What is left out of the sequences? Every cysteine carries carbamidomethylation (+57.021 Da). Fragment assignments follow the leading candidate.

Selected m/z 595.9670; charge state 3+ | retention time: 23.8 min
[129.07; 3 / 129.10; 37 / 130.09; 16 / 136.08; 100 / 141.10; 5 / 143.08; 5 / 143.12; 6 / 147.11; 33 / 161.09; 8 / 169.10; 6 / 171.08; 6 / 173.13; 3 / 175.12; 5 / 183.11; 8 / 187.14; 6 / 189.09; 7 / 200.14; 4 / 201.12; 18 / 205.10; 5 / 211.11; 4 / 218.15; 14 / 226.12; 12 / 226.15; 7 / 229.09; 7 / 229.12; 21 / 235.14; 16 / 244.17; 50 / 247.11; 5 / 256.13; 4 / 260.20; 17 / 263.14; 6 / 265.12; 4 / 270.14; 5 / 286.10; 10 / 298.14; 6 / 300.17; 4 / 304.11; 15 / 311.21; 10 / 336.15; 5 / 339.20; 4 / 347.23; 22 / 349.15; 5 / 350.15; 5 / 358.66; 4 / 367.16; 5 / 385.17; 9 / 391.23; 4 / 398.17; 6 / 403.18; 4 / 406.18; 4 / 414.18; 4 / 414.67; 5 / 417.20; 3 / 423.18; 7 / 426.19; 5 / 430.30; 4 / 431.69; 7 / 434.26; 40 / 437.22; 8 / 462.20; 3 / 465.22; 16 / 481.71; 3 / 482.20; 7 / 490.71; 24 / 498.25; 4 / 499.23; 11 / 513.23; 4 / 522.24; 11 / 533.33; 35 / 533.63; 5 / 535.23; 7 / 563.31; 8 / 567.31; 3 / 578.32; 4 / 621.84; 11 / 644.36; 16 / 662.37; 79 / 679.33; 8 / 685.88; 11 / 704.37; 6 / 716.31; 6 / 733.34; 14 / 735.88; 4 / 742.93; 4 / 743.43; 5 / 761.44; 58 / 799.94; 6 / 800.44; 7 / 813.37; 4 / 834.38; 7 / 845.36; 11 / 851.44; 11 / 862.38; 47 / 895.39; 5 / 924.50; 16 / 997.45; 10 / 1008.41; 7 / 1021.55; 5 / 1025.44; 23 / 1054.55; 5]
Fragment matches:
147.11: y1 +K
260.20: y2 +L
347.23: y3 +S
434.26: y4 +S
533.33: y5 +V
662.37: y6 +E
761.44: y7 +V
924.50: y8 +Y
229.09: b3 +GGN
465.22: b5 +VH
522.24: b6 +G
733.34: b8 +PN
862.38: b9 +E
431.69: b9(2+)
1025.44: b10 +Y
513.23: b10(2+)
129.10: y1-H2O
130.09: y1-NH3
644.36: y6-H2O
743.43: y7-H2O
716.31: b8-NH3
358.66: b8-NH3(2+)
845.36: b9-NH3
423.18: b9-NH3(2+)
1008.41: b10-NH3
437.22: a5
834.38: a9
997.45: a10
173.13: int. SL-CO
183.11: int. SL-H2O
201.12: int. SL
211.11: int. VE-H2O
229.12: int. VE
235.14: int. YV-CO
263.14: int. YV
398.17: int. GPNE
403.18: int. EVSS
406.18: int. HGPN
136.08: imm(Y)
Call: GGNVHGPNEYVEVSSLK (almost certain, 99%)
Mass error: +5.5 ppm
Intensity explained: 63%
Cleavages seen: 12 of 16
Protein: Succinyl-diaminopimelate desuccinylase (COPRO5265_1515, B5Y693)
Species: Coprothermobacter proteolyticus

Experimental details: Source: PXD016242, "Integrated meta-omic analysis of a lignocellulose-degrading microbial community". Recorded for this sample: organism: SEM1b microbial consortium (Ruminiclostridium thermocellum, Coprothermobacter proteolyticus, Methanothermobacter thermautotrophicus and others); material: cells from culture; medium: spruce cellulose medium; time: 23 h. The protein sample was treated with trypsin for digestion. Data were collected with HCD fragmentation on Q Exactive.